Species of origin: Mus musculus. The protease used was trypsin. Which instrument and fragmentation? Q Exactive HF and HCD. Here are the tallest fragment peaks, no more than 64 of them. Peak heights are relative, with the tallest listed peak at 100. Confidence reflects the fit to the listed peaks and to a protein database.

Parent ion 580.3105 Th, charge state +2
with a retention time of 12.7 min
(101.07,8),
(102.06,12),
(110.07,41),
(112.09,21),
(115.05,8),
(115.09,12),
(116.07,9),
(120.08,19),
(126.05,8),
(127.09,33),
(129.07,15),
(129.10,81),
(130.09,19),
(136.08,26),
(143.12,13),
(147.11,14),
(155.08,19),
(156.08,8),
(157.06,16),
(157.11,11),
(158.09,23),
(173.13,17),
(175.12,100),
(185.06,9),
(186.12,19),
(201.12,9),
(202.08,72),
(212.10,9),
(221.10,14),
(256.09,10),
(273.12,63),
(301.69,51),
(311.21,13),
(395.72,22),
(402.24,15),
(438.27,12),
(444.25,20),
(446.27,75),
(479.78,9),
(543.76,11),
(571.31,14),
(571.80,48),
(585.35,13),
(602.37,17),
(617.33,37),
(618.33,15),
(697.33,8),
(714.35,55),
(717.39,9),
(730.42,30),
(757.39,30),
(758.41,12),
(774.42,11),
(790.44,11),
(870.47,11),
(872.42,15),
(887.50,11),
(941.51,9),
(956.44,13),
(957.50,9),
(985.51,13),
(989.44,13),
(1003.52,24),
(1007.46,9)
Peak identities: none
Proposed peptide: none found